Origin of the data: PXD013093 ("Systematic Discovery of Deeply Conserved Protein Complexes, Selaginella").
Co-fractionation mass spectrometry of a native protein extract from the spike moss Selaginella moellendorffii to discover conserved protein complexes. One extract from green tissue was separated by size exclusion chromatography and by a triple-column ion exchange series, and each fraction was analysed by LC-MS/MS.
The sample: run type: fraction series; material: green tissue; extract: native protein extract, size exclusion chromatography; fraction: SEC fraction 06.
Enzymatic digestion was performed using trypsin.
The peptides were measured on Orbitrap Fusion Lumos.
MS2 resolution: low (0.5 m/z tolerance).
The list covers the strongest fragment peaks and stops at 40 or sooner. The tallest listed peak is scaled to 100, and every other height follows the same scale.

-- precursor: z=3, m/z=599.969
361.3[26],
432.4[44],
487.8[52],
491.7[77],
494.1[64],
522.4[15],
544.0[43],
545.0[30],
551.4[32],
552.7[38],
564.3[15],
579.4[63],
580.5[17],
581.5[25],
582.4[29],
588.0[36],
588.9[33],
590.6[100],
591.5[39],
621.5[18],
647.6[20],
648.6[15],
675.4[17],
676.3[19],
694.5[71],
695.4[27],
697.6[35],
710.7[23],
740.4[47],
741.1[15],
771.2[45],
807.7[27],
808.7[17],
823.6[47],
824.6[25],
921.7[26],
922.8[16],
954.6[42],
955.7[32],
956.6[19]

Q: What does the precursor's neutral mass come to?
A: Subtract 1.00728 from the m/z and multiply the result by 3: 1796.885 Da.

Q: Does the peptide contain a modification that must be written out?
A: No, there is none to report.

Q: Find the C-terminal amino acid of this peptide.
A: R = arginine.

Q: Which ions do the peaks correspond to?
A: 694.5 -> y6 | 579.4 -> y5 | 771.2 -> y13(2+) | 432.4 -> y4 | 697.6 -> y12(2+) | 695.4 -> y6 13C | 361.3 -> y3 | 921.7 -> y8 | 710.7 -> b12-H2O(2+) | 580.5 -> y5 13C | 922.8 -> y8 13C

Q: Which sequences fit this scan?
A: {"EKFPNNFNLDFAVSR": "very high"}

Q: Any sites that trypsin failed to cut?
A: The enzyme failed to cut after K2, giving a count of 1.

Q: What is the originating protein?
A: Ferredoxin--NADP reductase, chloroplastic (SELMODRAFT_272335, D8TDR8), residues 280 to 294 (not unique: other genes encoding it, 1).